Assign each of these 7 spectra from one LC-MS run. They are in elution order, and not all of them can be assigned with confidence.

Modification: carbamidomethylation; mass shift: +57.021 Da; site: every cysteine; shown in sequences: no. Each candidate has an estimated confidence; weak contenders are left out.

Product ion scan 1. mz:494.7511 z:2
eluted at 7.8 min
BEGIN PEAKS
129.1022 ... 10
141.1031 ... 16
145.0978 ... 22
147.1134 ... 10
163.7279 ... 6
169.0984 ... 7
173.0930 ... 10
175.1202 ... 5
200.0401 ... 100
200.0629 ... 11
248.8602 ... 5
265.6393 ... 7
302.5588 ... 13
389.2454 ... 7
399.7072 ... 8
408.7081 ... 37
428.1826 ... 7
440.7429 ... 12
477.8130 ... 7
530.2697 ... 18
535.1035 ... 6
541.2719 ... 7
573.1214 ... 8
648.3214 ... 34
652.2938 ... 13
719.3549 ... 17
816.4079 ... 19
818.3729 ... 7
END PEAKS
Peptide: TAPASGDIEK - fairly confident
Elemental formula: C41H69N11O17 | Order taken from the database: T1-A2, S5-D7, I8-E9
Peak labels: 408.71 y8²⁺, 648.32 y6, 145.10 a2, 816.41 y8, 719.35 y7, 173.09 b2, 147.11 y1, 129.10 y1-H2O, 399.71 y8-H2O²⁺, 389.25 y3

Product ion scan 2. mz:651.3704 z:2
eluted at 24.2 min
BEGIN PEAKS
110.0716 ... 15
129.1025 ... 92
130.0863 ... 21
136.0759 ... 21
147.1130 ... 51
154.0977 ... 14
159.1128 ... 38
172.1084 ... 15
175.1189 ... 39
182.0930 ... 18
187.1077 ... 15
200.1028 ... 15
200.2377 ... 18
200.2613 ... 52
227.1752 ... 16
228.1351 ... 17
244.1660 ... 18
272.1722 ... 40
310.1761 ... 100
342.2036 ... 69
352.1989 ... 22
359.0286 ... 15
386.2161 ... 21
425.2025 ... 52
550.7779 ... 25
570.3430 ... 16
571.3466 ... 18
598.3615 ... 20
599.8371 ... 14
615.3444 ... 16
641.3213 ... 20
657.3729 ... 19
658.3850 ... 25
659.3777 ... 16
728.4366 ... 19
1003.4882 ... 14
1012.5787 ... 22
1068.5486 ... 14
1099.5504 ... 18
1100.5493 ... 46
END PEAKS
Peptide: no peptide assigned

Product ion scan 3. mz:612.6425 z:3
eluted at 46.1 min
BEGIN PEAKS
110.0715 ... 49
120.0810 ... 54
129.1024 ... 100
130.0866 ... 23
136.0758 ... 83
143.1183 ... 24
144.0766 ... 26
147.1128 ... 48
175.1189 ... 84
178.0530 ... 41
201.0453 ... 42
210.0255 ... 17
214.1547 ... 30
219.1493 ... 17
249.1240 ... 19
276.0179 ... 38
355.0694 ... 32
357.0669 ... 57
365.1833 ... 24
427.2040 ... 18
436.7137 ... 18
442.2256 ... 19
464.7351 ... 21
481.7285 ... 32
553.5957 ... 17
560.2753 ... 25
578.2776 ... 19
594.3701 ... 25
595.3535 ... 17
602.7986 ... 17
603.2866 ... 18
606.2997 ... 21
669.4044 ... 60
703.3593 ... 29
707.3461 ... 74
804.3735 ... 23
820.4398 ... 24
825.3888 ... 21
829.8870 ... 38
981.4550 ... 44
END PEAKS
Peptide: no reliable match

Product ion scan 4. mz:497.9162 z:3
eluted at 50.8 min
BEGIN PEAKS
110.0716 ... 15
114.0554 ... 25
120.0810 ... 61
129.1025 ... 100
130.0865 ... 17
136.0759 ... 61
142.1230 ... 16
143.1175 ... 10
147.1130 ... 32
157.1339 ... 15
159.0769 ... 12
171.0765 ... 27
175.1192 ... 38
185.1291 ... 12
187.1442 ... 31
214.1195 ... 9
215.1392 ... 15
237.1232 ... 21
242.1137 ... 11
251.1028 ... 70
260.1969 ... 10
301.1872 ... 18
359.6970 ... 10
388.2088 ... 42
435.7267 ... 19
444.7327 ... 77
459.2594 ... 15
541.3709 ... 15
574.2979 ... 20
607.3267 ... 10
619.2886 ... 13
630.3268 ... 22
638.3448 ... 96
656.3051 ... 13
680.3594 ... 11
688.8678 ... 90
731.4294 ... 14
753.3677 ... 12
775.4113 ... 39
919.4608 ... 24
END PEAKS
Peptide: DYGDKENEPLALK - fairly confident
Elemental formula: C65H102N16O24 | Order taken from the database: D1-Y2, G3-E8, P9-A11
Peak labels: 129.10 y1-H2O, 251.10 a2, 136.08 immonium Y, 147.11 y1, 130.09 y1-NH3, 541.37 y5, 260.20 y2, 607.33 y11²⁺

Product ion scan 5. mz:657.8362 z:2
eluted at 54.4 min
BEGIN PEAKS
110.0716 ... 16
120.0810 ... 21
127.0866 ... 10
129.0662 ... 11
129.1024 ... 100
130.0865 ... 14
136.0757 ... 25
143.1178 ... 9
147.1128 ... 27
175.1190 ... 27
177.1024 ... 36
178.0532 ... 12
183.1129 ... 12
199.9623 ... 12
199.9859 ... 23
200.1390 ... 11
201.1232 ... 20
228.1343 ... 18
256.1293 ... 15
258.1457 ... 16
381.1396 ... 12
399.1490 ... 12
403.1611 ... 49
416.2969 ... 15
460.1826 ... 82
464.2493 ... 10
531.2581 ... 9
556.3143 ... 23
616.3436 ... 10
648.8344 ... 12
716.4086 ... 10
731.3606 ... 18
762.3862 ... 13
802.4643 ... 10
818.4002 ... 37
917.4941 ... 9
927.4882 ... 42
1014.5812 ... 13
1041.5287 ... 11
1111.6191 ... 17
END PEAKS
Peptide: SSVNPVDDVQVR - fairly confident
Elemental formula: C54H91N17O21 | Order taken from the database: S1-V3, P5-V6, D8-V11
Peak labels: 927.49 y8, 175.12 y1, 731.36 y6, 256.13 b3-H2O, 648.83 precursor-H2O²⁺, 1041.53 y9, 464.25 y8²⁺, 616.34 y5

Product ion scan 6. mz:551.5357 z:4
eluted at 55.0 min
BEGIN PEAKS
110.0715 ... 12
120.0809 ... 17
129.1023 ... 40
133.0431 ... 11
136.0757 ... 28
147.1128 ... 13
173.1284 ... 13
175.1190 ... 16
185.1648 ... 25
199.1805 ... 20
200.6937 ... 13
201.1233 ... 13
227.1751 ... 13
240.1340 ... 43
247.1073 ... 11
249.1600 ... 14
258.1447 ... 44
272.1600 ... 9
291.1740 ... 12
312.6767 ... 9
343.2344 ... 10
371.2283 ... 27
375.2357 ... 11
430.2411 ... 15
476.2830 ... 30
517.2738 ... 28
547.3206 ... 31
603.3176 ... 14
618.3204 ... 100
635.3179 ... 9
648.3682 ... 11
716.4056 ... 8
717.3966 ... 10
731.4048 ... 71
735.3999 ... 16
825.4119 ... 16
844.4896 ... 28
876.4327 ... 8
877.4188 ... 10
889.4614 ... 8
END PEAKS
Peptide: no confident match

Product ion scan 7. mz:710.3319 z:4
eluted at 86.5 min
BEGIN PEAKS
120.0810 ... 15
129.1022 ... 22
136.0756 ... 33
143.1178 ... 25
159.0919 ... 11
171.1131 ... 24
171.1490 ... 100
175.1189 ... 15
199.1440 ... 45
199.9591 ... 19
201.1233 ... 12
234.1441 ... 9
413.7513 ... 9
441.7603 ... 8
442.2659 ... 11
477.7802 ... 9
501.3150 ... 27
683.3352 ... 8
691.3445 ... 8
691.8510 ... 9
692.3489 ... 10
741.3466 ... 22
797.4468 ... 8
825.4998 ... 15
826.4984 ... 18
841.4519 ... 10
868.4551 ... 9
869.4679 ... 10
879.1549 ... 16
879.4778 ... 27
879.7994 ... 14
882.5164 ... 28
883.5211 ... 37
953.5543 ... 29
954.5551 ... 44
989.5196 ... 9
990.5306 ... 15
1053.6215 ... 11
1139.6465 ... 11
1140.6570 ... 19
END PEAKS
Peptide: AVVAEAYAPAHYDFGYAVSDPHTGDSK - tentative
Peak labels: 136.08 immonium Y, 143.12 a2, 171.11 b2, 741.35 y7, 129.10 y1-H2O, 120.08 immonium F, 234.14 y2

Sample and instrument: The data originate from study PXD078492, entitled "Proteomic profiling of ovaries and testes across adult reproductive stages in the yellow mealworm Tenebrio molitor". The material is from Tenebrio molitor. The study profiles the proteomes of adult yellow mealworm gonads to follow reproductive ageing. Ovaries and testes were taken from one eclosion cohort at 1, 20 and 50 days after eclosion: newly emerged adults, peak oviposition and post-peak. The sample: material: ovary; time: 1 days post-eclosion. Digestion protease: trypsin. Spectra were recorded on Q Exactive HF using HCD fragmentation.